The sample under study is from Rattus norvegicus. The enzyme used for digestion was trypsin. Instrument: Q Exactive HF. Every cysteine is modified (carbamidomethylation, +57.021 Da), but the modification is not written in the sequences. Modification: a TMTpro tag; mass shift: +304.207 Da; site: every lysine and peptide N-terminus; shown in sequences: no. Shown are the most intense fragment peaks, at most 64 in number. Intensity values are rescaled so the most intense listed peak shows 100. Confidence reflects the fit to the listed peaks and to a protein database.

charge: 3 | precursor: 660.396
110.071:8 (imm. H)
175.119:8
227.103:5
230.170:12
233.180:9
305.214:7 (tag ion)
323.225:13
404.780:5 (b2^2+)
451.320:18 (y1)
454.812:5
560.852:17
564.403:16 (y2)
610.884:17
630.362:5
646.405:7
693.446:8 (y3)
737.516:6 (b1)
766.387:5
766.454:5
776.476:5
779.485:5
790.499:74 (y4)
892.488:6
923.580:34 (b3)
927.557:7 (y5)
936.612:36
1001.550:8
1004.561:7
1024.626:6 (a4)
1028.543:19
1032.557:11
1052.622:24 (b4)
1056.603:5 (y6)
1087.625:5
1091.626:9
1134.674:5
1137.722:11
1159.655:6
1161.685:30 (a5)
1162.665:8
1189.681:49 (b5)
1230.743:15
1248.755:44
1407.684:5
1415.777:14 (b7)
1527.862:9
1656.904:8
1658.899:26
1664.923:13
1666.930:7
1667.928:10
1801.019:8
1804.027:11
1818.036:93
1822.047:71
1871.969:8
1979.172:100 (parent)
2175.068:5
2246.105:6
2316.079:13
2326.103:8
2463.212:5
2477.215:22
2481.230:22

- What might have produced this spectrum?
  #1 KADEHPELK, probability 0.99

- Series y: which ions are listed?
  y1, y2, y3, y4, y5 and y6.

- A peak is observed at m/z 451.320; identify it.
  At m/z 451.320 the ion is y1, which denotes the last residue (K), charge 1+.

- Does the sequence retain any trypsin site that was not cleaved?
  missed=1; after K1.

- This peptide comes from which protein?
  A-kinase anchor protein SPHKAP (Sphkap, P0C6C0), residues 987 to 995.